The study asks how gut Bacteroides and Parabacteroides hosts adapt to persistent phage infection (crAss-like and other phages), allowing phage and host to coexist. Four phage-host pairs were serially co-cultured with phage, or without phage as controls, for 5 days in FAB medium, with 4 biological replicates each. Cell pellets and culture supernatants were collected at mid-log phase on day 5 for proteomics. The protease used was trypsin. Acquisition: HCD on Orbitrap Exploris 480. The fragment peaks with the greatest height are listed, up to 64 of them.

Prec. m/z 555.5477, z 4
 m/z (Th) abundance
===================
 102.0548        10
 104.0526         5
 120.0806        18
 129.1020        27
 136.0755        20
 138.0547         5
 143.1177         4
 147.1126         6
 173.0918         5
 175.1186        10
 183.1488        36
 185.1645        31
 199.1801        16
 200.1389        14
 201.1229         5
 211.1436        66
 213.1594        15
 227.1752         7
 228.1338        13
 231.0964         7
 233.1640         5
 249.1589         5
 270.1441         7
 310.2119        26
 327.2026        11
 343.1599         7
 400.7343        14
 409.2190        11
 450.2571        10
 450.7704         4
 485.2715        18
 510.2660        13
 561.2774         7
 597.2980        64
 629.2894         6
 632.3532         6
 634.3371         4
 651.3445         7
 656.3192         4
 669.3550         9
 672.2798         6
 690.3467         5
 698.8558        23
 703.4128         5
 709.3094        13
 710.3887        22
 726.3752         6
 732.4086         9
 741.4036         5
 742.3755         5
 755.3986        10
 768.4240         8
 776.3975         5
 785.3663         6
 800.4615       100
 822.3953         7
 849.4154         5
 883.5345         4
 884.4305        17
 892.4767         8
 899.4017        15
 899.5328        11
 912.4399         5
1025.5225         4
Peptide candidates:
  AKAVDPSVADKANELISTYAR (99%)
Chemical formula: C96H159N27O33 | Intensity explained: 30% | Bonds covered: 11 of 20 | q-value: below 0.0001 | Precursor neutral mass: 2218.162 Da | Residues whose order the peaks leave open: A1-K2, A3-D5, P6-S7, A9-N13, Y19-A20
Assigned peaks: y1 175.1186, y3 409.2190, y4 510.2660, y5 597.2980, y6 710.3887, y13 2+ 726.3752, b2 200.1389, b5 485.2715, b7 669.3550, b8 768.4240, b13 2+ 634.3371, b14 2+ 698.8558, b15 2+ 755.3986, b7-H2O 651.3445, b14-NH3 2+ 690.3467, immonium E 102.0548, immonium Y 136.0755